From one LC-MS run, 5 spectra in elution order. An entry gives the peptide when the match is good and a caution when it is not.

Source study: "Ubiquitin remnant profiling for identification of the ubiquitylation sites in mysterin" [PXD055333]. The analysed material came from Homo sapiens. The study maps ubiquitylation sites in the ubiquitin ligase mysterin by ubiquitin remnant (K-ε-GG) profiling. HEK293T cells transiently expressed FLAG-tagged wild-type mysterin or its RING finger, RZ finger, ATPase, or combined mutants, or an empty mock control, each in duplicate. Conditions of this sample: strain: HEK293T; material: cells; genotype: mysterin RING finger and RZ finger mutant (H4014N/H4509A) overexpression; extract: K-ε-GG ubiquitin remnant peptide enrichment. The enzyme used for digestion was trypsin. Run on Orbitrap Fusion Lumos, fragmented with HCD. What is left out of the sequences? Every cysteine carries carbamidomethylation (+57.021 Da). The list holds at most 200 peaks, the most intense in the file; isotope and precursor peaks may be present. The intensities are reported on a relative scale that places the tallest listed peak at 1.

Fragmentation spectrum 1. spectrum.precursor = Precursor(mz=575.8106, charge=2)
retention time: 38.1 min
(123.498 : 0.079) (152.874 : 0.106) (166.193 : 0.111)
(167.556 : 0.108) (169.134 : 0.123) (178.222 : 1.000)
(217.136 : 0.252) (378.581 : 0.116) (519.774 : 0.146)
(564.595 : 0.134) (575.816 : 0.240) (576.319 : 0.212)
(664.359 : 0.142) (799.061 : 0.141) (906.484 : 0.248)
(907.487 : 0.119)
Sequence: LMK[GG]EISSTK
P(correct): 0.80
Marked peaks: 664.36 is y6, 906.48 is y7 +K[GG], 217.14 is a2, 907.49 is y7 isotope

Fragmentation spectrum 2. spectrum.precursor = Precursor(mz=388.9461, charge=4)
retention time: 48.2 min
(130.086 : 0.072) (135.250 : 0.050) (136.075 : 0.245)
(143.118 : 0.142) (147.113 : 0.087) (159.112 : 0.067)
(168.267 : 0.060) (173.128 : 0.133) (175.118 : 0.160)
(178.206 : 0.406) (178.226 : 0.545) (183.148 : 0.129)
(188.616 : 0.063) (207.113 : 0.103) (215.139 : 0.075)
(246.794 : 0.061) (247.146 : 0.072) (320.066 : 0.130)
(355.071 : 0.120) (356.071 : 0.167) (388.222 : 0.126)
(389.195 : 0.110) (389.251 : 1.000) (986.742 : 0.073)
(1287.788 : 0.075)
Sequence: none found

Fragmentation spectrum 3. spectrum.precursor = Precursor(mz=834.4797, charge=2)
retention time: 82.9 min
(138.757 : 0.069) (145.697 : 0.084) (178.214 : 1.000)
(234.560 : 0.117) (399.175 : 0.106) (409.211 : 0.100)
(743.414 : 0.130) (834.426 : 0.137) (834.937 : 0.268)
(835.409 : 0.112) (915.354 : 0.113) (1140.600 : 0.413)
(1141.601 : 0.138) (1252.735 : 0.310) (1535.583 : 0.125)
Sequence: LTNSPTVIVMVGLPAR
P(correct): 0.60
Marked peaks: 743.41 is y7, 1252.74 is y12

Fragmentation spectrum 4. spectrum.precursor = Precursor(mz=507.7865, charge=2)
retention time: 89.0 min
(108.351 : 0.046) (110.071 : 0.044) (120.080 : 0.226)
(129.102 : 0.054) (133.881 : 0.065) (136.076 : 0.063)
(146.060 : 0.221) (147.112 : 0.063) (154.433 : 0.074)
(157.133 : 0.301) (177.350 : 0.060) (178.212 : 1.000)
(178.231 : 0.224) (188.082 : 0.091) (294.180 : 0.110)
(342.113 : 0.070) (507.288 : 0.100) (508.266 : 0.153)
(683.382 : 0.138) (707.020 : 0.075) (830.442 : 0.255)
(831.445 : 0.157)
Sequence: AIFLFEFK
P(correct): 0.90
Marked peaks: 147.11 is y1 +K, 294.18 is y2 +F, 683.38 is y5 +LFE, 830.44 is y6 +F, 129.10 is y1-H2O, 157.13 is a2, 120.08 is imm. F, 831.45 is y6 isotope

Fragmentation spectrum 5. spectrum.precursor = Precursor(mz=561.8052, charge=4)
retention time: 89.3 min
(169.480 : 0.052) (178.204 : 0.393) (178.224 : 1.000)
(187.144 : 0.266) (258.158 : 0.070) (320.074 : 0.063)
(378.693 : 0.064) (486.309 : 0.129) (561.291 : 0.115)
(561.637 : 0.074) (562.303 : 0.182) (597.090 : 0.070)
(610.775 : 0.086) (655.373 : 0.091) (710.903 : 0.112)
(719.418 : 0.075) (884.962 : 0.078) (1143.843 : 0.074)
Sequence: unidentified